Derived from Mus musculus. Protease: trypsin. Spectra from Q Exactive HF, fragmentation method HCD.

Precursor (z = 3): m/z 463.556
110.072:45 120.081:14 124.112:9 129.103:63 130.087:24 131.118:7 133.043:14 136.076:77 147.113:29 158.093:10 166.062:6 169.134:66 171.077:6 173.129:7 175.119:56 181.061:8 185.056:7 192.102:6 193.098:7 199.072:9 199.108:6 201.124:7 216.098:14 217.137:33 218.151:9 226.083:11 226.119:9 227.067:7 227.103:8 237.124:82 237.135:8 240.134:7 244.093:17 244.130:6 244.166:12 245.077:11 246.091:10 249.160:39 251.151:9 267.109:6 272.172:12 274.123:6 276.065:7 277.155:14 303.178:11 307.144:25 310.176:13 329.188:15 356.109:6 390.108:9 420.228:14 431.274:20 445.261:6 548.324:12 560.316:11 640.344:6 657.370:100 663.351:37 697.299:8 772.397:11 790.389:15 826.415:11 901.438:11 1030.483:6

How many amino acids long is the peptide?
The peptide is 11 residues long.

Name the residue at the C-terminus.
Arginine [R].

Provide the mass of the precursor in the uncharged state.
1387.646 Da, found by subtracting 1.00728 from the m/z and multiplying the difference by 3.

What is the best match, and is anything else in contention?
IMNEEDPEKQR
Confidence: 99%

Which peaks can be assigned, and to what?
m/z 158.093: y1-NH3
m/z 175.119: y1
m/z 217.137: a2
m/z 303.178: y2
m/z 329.188: y5²⁺
m/z 431.274: y3
m/z 560.316: y4
m/z 640.344: y5-NH3
m/z 657.370: y5
m/z 772.397: y6
m/z 901.438: y7
m/z 1030.483: y8

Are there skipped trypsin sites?
1 skipped, after K9.